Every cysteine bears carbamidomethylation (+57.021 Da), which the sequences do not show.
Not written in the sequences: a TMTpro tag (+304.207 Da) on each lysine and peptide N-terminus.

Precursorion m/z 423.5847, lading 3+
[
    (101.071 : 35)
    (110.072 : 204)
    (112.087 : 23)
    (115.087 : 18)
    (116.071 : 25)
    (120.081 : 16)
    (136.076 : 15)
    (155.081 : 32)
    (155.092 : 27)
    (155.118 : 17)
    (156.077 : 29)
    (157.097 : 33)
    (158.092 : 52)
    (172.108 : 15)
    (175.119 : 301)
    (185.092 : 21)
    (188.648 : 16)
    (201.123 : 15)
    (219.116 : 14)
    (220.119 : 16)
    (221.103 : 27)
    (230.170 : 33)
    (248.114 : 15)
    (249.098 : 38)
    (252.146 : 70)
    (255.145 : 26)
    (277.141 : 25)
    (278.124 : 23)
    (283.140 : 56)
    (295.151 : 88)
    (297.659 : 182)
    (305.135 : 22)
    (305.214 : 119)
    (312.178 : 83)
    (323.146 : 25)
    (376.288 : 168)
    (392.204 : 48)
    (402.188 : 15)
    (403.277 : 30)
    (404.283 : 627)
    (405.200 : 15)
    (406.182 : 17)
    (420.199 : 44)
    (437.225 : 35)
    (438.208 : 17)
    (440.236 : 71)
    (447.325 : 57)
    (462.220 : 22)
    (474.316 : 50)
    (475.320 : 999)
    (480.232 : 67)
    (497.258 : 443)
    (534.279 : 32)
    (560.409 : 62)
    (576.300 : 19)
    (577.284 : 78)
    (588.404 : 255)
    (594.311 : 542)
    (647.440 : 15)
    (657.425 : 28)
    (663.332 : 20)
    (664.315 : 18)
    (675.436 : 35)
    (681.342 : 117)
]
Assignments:
m/z 101.071: imm. Q
m/z 110.072: imm. H
m/z 112.087: imm. R-NH3
m/z 155.081: internal PG
m/z 157.097: internal SP-CO
m/z 158.092: y1-NH3
m/z 175.119: y1
m/z 185.092: internal SP
m/z 201.123: internal LS
m/z 283.140: internal PGQ
m/z 295.151: y2-NH3
m/z 297.659: y5++
m/z 305.214: whole tag
m/z 312.178: y2
m/z 323.146: internal GQH
m/z 376.288: a1
m/z 404.283: b1
m/z 420.199: internal PGQH
m/z 440.236: y3
m/z 447.325: a2
m/z 475.320: b2
m/z 480.232: y4-NH3
m/z 497.258: y4
m/z 560.409: a3
m/z 577.284: y5-NH3
m/z 588.404: b3
m/z 594.311: y5
m/z 647.440: a4
m/z 657.425: b4-H2O
m/z 663.332: y6-H2O
m/z 664.315: y6-NH3
m/z 675.436: b4
m/z 681.342: y6
Sequence: VALSPGQHR [99%]
Modifications: only the fixed ones
Theoretical neutral mass: 1267.7322 Da
Error: +0.1 ppm
Protein: Phosphoribosylformylglycinamidine synthase (PFAS, O15067)
Specificity: one end was not made by the enzyme

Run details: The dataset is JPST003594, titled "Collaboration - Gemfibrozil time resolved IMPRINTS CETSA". The sample was prepared from Homo sapiens. Sample conditions: strain: PC3; fraction: 12. Protease used: trypsin. The mass spectrometer used was Q Exactive, with HCD as the fragmentation method.